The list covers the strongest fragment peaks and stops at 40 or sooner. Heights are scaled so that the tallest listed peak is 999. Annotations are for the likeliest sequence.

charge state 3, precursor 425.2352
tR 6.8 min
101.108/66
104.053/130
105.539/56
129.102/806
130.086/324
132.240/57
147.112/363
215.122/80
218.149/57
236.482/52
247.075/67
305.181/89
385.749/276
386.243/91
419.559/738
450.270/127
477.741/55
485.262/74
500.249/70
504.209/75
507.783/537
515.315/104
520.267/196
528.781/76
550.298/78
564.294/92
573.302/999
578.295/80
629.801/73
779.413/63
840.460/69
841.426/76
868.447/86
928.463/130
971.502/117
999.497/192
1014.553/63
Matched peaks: 147.112 y1 +K | 218.149 y2 +A | 305.181 y3 +S | 515.315 y5 +PI | 385.749 y7^2+ +VR | 450.270 y8^2+ +E | 1014.553 y9 +D | 507.783 y9^2+ | 573.302 y10^2+ +M | 504.209 b4 | 485.262 b8^2+ | 528.781 b9^2+ +S | 564.294 b10^2+ +A | 129.102 y1-H2O | 130.086 y1-NH3 | 520.267 b9-NH3^2+ | 101.108 a1 | 419.559 prec-NH3^3+ | 247.075 MD internal | 500.249 DEVR internal | 104.053 immonium M
Top candidate: KMDEVRPISAK (prob. 99%)
Calculated mass: 1272.6860 Da | Intensity explained: 80% | Backbone bonds with an ion: 8 of 10 | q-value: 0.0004 | Protein: Polyribonucleotide nucleotidyltransferase (pnp, A0A4P9C4Q7) | Protein positions: 316-326 | Precursor neutral mass: 1272.684 Da

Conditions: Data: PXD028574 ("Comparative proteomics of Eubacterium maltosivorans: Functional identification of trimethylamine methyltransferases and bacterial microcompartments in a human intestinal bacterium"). Sample: Eubacterium maltosivorans. Proteins were digested with trypsin. Measured on Orbitrap Exploris 480 (HCD).